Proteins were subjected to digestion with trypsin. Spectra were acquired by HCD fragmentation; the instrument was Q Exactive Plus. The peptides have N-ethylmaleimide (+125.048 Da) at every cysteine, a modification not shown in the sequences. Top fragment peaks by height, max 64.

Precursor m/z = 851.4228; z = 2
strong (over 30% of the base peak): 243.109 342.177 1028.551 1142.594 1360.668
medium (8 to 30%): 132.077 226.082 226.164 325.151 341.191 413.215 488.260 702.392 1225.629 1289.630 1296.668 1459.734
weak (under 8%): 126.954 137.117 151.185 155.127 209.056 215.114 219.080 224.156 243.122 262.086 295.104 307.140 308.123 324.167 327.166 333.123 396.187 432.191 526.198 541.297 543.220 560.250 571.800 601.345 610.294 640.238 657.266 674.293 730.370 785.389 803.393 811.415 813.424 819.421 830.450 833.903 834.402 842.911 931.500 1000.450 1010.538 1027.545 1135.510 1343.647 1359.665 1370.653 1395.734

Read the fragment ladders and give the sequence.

At charge 2+, a precursor m/z of 851.4228 gives a neutral mass of 1700.831 Da.

y series, reading in from the C-terminus, initial value water plus a proton (19.018):
y1 155.127: +136.109 = K(+8.01)
y2 226.164: +71.037 = A
y3 341.191: +115.027 = D
y4 488.260: +147.069 = F
y5 601.345: +113.085 = L/I
y6 702.392: +101.047 = T
y7 830.450: +128.058 = Q
y8 931.500: +101.050 = T
y9 1028.551: +97.051 = P
y10 1142.594: +114.043 = N
y11 1289.630: +147.036 = M(+15.99)
y12 1360.668: +71.038 = A
y13 1459.734: +99.066 = V
Subtract the last y ion from the whole peptide (MH+): 242.10 = a gap, perhaps N + Q

Start at 1.007 (a proton) and follow the b series from the N-terminus:
b2 243.109: +242.102 = a gap, perhaps N + Q
b3 342.177: +99.068 = V
b4 413.215: +71.038 = A
b5 560.250: +147.035 = M(+15.99)
b6 674.293: +114.043 = N
b 1000.450: +326.157 = a stretch of undetermined residues

These singly charged ions give only part of the sequence: [242.102]VAM[Oxidation]NPTQTLFDAK[Label:13C(6)15N(2)]. L stands for leucine or isoleucine, which have the same mass.

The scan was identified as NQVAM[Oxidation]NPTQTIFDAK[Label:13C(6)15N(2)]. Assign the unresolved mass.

The gap of 242.102 is NQ, calculated 242.102.
Peptide mass: 1700.828 Da (calculated).

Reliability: secure
Identified fragments:
137.12  y(1)-H2O
155.13  y(1)
215.11  a(2)
219.08  internal AM[Oxidation]
226.08  b(2)-NH3
226.16  y(2)
243.11  b(2)
262.09  internal M[Oxidation]N
324.17  b(3)-H2O
325.15  b(3)-NH3
327.17  internal PTQ
333.12  internal AM[Oxidation]N
341.19  y(3)
342.18  b(3)
396.19  b(4)-NH3
413.22  b(4)
432.19  internal VAM[Oxidation]N
488.26  y(4)
541.30  internal PTQTI
543.22  b(5)-NH3
560.25  b(5)
571.80  y(10) 2+
601.35  y(5)
610.29  b(6)-CH4SO
657.27  b(6)-NH3
674.29  b(6)
702.39  y(6)
730.37  y(13) 2+
785.39  y(14)-H2O 2+
813.42  y(7)-NH3
819.42  parent-CH4SO 2+
830.45  y(7)
842.91  parent-NH3 2+
931.50  y(8)
1000.45  b(9)
1010.54  y(9)-H2O
1028.55  y(9)
1142.59  y(10)
1225.63  y(11)-CH4SO
1289.63  y(11)
1296.67  y(12)-CH4SO
1343.65  b(12)-H2O
1360.67  y(12)
1395.73  y(13)-CH4SO
1459.73  y(13)